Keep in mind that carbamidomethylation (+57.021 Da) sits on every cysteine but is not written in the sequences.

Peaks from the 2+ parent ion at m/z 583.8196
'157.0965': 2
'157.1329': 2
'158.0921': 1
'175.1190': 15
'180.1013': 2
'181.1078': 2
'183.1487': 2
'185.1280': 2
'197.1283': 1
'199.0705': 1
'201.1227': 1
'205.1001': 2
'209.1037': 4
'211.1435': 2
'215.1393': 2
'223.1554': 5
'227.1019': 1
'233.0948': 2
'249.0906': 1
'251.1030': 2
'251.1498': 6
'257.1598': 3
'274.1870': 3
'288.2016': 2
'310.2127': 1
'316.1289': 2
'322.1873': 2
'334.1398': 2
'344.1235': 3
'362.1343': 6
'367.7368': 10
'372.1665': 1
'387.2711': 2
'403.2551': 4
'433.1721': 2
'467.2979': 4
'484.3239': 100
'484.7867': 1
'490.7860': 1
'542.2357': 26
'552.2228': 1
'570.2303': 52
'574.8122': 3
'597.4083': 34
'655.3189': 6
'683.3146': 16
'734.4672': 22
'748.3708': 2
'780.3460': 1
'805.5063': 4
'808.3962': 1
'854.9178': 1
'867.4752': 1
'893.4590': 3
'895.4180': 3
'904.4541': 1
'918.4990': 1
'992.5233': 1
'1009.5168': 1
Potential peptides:
#1 [Gln->pyro-Glu]-QSYAHIPIVR (0.99)
PTMs: cyclisation to pyroglutamate on the N-terminus
Calculated monoisotopic mass: 1165.6244 Da
Share of listed intensity explained: 90%
Bond coverage: 8 of 9
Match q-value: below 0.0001
Protein: TldD protein (tldD, O67819)
Position in protein: 329-338
Organism: Aquifex aeolicus
Measured neutral mass: 1165.625 Da
Ions assigned: 175.1190: y1 +R | 274.1870: y2 +V | 387.2711: y3 +I | 484.3239: y4 +P | 597.4083: y5 +I | 734.4672: y6 +H | 367.7368: y6²⁺ | 805.5063: y7 +A | 403.2551: y7²⁺ | 484.7867: y8²⁺ +Y | 199.0705: b2 +[Gln->pyro-Glu]-QS | 362.1343: b3 +Y | 433.1721: b4 +A | 570.2303: b5 +H | 683.3146: b6 +I | 893.4590: b8 +PI | 992.5233: b9 +V | 158.0921: y1-NH3 | 257.1598: y2-NH3 | 467.2979: y4-NH3 | 344.1235: b3-H2O | 552.2228: b5-H2O | 334.1398: a3 | 542.2357: a5 | 655.3189: a6 | 574.8122: precursor-H2O²⁺ | 181.1078: int. AH-CO | 183.1487: int. IP-CO | 209.1037: int. AH | 211.1435: int. IP | 223.1554: int. HI-CO | 251.1030: int. SY | 251.1498: int. HI | 310.2127: int. PIV | 322.1873: int. AHI | 372.1665: int. YAH

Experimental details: Derived from Aquifex aeolicus. Proteolysis was carried out with trypsin. Instrument: Q Exactive, HCD.